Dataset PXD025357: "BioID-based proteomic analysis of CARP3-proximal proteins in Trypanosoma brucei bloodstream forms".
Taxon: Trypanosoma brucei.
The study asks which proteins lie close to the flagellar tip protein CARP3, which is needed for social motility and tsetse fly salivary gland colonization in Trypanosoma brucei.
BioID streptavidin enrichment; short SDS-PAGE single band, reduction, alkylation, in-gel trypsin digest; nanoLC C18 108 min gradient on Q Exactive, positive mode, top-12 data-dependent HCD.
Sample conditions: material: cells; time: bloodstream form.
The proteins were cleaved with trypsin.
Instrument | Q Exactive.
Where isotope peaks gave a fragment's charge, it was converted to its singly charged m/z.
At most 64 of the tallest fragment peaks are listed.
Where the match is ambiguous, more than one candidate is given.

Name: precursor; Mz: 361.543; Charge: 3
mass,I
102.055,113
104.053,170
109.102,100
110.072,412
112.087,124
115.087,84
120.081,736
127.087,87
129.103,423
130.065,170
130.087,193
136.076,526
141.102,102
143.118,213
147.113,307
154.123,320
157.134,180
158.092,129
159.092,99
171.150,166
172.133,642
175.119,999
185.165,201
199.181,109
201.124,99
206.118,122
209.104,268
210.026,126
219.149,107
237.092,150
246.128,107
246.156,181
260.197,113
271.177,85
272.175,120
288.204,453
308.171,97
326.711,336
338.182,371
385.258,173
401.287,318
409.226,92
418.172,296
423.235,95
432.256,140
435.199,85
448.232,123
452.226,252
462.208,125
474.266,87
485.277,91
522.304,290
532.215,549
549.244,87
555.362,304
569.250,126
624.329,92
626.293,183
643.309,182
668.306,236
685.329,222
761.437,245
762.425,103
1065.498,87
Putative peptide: IAHSC[Carbamidomethyl]LILR, confident
Formula: C47H83N15O12S
Theoretical neutral mass: 1081.6066 Da
Matched intensity: 23%
Backbone bonds with an ion: 7 of 8
Protein's organism: Trypanosoma brucei
Precursor neutral mass: 1081.607 Da
Residues whose order the peaks leave open: A2-H3
Annotation: 110.072 [imm. H]; 112.087 [imm. R-NH3]; 157.134 [a2]; 158.092 [y1-NH3]; 175.119 [y1]; 271.177 [y2-NH3]; 288.204 [y2]; 401.287 [y3]; 409.226 [b4]; 485.277 [y8++]; 569.250 [b5]; 761.437 [y6]